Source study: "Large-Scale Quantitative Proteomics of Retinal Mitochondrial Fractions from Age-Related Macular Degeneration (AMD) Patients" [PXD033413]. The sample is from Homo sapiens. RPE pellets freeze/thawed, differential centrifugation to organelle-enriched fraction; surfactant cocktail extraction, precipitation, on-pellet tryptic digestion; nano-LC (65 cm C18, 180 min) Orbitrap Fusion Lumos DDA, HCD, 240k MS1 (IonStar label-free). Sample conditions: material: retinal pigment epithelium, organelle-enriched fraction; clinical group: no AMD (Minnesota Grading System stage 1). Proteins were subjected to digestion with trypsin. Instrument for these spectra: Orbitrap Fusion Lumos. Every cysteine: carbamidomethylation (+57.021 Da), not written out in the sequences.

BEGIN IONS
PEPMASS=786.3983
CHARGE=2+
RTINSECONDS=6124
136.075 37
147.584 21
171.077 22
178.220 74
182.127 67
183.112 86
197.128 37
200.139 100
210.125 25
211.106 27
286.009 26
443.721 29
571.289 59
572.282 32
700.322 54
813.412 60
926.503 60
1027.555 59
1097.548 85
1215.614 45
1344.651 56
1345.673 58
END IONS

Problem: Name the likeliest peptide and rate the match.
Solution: QVETSTILENYFK [secure, 99%]

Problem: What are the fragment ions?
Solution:
m/z 571.289: y4
m/z 700.322: y5
m/z 813.412: y6
m/z 926.503: y7
m/z 1027.555: y8
m/z 1215.614: y10
m/z 1344.651: y11
m/z 210.125: b2-H2O
m/z 211.106: b2-NH3
m/z 1097.548: b10-H2O
m/z 200.139: a2
m/z 136.075: immonium Y